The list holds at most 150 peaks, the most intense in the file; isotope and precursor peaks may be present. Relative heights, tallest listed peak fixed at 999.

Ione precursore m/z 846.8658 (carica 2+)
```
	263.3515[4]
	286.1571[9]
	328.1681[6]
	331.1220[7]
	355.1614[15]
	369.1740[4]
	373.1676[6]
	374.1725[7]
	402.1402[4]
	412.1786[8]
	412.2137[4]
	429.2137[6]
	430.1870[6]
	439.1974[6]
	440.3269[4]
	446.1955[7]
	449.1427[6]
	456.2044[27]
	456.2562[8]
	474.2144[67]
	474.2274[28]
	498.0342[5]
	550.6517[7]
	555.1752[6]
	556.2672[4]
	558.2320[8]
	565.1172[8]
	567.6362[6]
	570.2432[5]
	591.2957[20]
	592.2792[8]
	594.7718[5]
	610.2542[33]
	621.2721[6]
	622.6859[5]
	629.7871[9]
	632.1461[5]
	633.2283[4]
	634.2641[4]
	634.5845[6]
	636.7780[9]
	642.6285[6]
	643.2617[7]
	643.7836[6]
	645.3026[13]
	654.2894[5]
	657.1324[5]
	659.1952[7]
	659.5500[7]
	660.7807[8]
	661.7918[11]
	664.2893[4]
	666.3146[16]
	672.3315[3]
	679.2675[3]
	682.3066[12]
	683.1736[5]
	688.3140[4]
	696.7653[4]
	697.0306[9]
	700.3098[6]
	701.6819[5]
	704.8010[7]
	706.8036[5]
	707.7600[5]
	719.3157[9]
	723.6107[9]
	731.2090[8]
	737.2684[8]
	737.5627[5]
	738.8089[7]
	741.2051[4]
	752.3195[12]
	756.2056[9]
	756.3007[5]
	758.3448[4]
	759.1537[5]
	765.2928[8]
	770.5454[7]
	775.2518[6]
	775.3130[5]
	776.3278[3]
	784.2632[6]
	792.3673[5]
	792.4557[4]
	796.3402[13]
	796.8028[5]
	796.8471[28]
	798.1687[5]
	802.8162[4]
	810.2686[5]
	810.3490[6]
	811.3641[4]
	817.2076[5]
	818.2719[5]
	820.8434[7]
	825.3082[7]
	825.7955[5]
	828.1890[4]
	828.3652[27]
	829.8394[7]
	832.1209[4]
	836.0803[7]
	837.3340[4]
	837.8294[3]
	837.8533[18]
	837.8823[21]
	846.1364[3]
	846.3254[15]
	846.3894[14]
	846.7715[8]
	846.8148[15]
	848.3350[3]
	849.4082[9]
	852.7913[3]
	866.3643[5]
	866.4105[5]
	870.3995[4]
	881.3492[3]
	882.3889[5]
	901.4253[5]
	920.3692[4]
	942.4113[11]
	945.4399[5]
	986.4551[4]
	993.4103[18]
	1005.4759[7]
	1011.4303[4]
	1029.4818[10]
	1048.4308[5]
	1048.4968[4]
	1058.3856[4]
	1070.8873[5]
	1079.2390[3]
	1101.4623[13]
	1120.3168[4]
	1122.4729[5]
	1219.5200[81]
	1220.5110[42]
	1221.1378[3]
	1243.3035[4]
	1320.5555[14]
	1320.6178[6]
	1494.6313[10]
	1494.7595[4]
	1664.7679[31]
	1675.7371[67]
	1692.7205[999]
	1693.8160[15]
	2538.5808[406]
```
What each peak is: 591.30 -> y5 | 993.41 -> y9 | 1122.47 -> y10 | 1219.52 -> y11 | 610.25 -> y11^2 | 1320.56 -> y12 | 660.78 -> y12^2 | 1494.63 -> y14 | 796.34 -> y15^2 | 373.17 -> b4 | 474.21 -> b5 | 700.31 -> b7 | 828.37 -> b9 | 942.41 -> b10 | 738.81 -> y14-H2O^2 | 355.16 -> b4-H2O | 456.20 -> b5-H2O | 682.31 -> b7-H2O | 810.35 -> b9-H2O | 837.85 -> precursor-H2O^2 | 1692.72 -> precursor
Call: TPSSTPEGANC(+57.02)PSTMR (prob. 0.90)
Mods: carbamidomethylation on C11 | Chemical formula: C66H109N21O27S2 | Theoretical neutral mass: 1691.7243 Da | Precursor mass error: -4.3 ppm | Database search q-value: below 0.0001 | Protein: Agrin (agrn, A0A8D0AV65) | Neutral mass: 1691.717 Da | Order not fixed by the main ion series: G8-A9, P12-R16

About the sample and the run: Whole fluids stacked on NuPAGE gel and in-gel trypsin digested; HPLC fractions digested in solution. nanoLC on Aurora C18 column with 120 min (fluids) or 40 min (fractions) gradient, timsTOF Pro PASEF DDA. Proteins were proteolysed with trypsin. Source instrument: timsTOF Pro.